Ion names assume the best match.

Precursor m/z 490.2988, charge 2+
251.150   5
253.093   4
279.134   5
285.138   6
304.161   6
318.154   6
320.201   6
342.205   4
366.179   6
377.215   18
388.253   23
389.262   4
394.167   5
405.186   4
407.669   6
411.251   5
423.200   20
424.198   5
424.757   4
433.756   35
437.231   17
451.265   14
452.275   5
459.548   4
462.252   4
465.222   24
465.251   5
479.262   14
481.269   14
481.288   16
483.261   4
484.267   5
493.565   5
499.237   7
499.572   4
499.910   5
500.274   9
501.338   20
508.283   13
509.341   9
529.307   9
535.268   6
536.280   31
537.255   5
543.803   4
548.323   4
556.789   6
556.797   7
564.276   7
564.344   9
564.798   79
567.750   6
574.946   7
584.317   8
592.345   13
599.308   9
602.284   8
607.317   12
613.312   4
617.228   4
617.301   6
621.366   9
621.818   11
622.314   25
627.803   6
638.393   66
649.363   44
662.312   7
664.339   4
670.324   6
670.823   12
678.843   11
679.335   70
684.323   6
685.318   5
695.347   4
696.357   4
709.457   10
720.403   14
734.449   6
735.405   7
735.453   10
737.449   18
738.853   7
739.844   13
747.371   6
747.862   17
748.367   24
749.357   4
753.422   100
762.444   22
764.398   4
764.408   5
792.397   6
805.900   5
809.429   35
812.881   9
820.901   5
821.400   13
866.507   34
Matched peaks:
- b3, 342.205
- y7^2+, 377.215
- y4, 388.253
- internal DHLG, 423.200
- y8-H2O^2+, 424.757
- y8^2+, 433.756
- a4, 451.265
- b4, 479.262
- prec-H2O^2+, 481.288
- y5, 501.338
- a5, 564.344
- b5, 592.345
- y6-NH3, 621.366
- y6, 638.393
- b6, 649.363
- a7, 734.449
- y7-H2O, 735.405
- y7, 753.422
- b7, 762.444
- y8, 866.507
Sequence: LLDHLGIAK
Certainty: 99%
Elemental formula: C45H78N12O12 | Matched intensity: 37% | Backbone bonds with an ion: 7 of 8 | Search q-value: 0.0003 | Observed mass: 978.583 Da

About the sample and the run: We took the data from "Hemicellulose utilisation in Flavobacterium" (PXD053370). The sample is from Flavobacterium sp. F52. Recorded for this sample: strain: DSM2064 (UW101); material: whole cells; medium: minimal A medium with xyloglucan. The sample was digested using trypsin. Spectra were acquired on Orbitrap Fusion.